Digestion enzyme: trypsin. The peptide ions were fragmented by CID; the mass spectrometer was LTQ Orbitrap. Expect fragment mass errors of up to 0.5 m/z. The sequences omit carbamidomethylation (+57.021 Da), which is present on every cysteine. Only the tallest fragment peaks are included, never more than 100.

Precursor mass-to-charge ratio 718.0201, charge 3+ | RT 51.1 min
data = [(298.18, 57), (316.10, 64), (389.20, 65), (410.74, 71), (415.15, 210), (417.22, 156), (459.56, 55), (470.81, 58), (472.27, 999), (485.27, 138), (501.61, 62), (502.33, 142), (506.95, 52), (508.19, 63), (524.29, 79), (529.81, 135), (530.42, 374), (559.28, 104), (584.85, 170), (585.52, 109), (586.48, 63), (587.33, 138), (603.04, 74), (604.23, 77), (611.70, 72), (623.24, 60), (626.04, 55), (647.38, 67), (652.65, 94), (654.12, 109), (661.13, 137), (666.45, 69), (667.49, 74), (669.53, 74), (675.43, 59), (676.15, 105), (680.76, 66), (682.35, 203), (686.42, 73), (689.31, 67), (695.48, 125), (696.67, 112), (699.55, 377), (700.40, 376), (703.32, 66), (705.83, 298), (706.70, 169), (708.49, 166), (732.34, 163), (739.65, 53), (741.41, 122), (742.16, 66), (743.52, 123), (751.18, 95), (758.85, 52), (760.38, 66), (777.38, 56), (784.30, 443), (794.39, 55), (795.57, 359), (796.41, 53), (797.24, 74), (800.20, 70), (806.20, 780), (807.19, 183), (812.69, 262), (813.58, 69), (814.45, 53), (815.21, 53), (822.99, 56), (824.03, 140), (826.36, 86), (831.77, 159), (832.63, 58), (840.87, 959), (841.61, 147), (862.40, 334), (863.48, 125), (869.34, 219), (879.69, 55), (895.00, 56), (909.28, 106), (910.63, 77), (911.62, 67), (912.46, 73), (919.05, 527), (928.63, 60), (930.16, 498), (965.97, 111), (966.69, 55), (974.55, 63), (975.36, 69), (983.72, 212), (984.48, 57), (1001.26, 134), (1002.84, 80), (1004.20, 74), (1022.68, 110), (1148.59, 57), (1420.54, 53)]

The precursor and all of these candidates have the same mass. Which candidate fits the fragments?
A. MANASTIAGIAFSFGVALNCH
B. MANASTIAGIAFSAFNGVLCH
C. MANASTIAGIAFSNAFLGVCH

Option: C; peptide: MANASTIAGIAFSNAFLGVCH. Compare the matched b and y ions: 13 for A, 15 for B and 17 for C.

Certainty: firm, 99%
Ions assigned: y2 316.10, y3 415.15, y4 472.27, b6-17 559.28, y11^2 611.70, b14^2 675.43, b7 689.31, y6 or y14^2 732.34, b8 760.38, b16^2 784.30, b17^2 840.87, b18^2 869.34, b10-18 912.46, b12 1148.59, b15 1420.54